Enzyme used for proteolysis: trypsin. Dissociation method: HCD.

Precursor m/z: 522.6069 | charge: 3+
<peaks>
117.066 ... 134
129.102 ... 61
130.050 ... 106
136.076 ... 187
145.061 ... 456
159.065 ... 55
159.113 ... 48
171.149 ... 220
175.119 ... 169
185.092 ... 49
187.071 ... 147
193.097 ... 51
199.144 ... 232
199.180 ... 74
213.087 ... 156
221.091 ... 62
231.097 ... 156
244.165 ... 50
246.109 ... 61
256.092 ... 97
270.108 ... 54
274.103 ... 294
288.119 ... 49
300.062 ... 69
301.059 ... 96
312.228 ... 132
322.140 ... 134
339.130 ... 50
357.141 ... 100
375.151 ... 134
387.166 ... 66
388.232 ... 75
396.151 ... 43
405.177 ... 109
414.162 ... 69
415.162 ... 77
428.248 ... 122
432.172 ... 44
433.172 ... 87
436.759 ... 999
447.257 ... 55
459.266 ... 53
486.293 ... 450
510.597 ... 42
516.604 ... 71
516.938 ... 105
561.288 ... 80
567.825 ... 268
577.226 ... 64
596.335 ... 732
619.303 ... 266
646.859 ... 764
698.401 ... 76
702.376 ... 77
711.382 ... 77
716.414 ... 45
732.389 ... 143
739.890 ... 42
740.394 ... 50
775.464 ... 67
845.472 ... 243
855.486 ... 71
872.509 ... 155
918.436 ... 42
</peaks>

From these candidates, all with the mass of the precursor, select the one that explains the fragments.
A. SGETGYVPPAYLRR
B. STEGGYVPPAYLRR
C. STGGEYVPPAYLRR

SGETGYVPPAYLRR, listed as A.

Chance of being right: 99%
Peak identities: y7++ (436.759) | y11++ (646.859) | y10++ (596.335) | b2 (145.061) | y8++ (486.293) | b3 (274.103) | y9++ (567.825) | imm Y (136.076) | y1 (175.119) | internal-ET-H2O (213.087) | internal-ET (231.097) | y7 (872.509) | internal-GE (187.071) | a2 (117.066) | internal-TGY (322.140) | b4 (375.151) | y7-NH3++ (428.248) | prec-H2O+++ M+1 (516.938) | b4-H2O (357.141) | b3-H2O (256.092) | y12++ (711.382) | y12-H2O++ (702.376) | internal-PPAYLR (698.401) | y6++ (388.232) | prec-H2O+++ (516.604) | y7-NH3 (855.486) | b5-H2O (414.162) | y6 (775.464) | b6-H2O (577.226) | internal-GY (221.091) | a3 (246.109) | internal-GET-H2O (270.108) | internal-GY-CO (193.097) | y13++ M+1 (740.394) | internal-GET (288.119) | b5 (432.172) | y13++ (739.890)